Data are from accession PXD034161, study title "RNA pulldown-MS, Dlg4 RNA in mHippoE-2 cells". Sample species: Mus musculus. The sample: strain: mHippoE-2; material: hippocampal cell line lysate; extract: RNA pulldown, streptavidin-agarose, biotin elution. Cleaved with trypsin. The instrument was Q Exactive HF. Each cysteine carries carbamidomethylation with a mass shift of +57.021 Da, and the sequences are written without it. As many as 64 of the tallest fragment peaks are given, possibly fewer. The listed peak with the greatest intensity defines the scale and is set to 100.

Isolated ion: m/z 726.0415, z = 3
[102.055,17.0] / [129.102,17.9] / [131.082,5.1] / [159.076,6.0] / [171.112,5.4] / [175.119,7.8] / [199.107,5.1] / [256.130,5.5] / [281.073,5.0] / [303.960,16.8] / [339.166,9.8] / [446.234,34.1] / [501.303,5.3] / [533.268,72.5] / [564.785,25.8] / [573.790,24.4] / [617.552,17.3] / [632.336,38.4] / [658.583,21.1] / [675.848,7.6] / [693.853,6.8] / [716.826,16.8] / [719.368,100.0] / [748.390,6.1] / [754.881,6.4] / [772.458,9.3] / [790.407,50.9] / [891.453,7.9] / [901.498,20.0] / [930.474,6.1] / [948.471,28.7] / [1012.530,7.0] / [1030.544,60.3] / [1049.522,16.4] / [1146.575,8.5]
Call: KTGTLGTLEEPTGTASVSPSSR (confidence 0.99)
Mods: none | Formula: C90H154N26O36 | Theoretical neutral mass: 2175.1019 Da | Precursor mass error: +0.4 ppm | Matched intensity: 81% | Cleavages seen: 13 of 21 | Protein: DENN domain-containing protein 2B (Dennd2b, Q924W7) | Position in protein: 313-334 | Order not shown by the fragments: K1-L5, G6-L8, P19-S21
Explained peaks: 102.055 E immonium, 131.082 int. TG-CO, 159.076 int. TG, 171.112 int. LG, 175.119 y(1)+, 199.107 int. PT, 256.130 int. PTG, 446.234 y(4)+, 501.303 b(5)+, 533.268 y(5)+, 564.785 y(12)-H2O++, 573.790 y(12)++, 632.336 y(6)+, 693.853 b(14)++, 719.368 y(7)+, 772.458 b(8)+, 790.407 y(8)+, 891.453 y(9)+, 901.498 b(9)+, 948.471 y(10)+, 1012.530 b(10)-H2O+, 1030.544 b(10)+, 1049.522 y(11)+, 1146.575 y(12)+